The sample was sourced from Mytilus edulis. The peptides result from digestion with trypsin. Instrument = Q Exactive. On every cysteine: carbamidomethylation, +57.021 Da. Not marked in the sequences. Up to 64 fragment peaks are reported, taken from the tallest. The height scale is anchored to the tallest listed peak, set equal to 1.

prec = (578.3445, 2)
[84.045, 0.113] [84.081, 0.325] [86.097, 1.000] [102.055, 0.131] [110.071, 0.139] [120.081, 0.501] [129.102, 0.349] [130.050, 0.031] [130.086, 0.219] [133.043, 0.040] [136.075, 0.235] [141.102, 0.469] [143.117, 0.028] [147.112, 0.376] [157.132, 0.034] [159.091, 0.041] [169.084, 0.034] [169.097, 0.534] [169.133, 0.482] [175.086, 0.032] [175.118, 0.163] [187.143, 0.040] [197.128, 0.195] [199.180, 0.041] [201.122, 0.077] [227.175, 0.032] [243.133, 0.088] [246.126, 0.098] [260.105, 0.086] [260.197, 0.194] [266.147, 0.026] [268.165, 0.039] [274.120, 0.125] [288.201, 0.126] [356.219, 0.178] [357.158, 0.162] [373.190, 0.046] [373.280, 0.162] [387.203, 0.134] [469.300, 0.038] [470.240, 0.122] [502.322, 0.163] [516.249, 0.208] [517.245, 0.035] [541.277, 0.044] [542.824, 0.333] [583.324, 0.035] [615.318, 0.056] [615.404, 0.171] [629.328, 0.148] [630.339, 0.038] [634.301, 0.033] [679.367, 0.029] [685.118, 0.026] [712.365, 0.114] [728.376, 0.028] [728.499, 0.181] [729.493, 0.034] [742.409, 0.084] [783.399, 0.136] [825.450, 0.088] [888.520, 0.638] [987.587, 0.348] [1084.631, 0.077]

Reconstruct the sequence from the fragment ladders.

At charge 2+, a precursor m/z of 578.3445 gives a neutral mass of 1154.674 Da.

y ions in order from the C-terminus, measured from water plus a proton (19.018):
y1 147.112: +128.094 = K
y2 260.197: +113.085 = L/I
y3 373.280: +113.083 = L/I
y4 502.322: +129.042 = E
y5 615.404: +113.082 = L/I
y6 728.499: +113.095 = L/I
y7 888.520: +160.021 = C(+57.02)
y8 987.587: +99.067 = V
y9 1084.631: +97.044 = P
Step from the last y ion to MH+: 71.05 = A

Reading from the N-terminal end, the b series starts at a proton (1.007):
b2 169.097: +168.090 = a gap (could be A + P, in either order)
b3 268.165: +99.068 = V
b5 541.277: +273.112 = a gap (could be C(+57.02) + L/I, or S + W, in either order)
b7 783.399: +242.122 = a gap (could be E + L/I, or K + N, in either order)
What is left from the last b ion to MH+ less water: 354.27 = residues left unassigned

APVCLIELLK matches; calculated mass 1154.673 Da. Telling L from I takes more than these masses.

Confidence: near certain, 99%
Peak annotations: 84.045 (Imm-E-H2O), 84.081 (Imm-K-NH3), 86.097 (Imm-L/I), 102.055 (Imm-E), 129.102 (y1-H2O), 130.086 (y1-NH3), 133.043 (Imm-C(cam)), 141.102 (a2), 147.112 (y1), 169.097 (b2), 169.133 (PV-CO internal), 197.128 (PV internal), 199.180 (LI-CO internal), 227.175 (LI internal), 243.133 (IE internal), 246.126 (CL-CO internal), 260.105 (VC internal), 260.197 (y2), 268.165 (b3), 274.120 (CL internal), 356.219 (LIE internal), 357.158 (PVC internal), 373.190 (VCL internal), 373.280 (y3), 387.203 (CLI internal), 469.300 (LIEL internal), 470.240 (PVCL internal), 502.322 (y4), 516.249 (CLIE internal), 541.277 (b5), 542.824 (y9²⁺), 583.324 (PVCLI internal), 615.404 (y5), 712.365 (PVCLIE internal), 728.499 (y6), 783.399 (b7), 888.520 (y7), 987.587 (y8), 1084.631 (y9)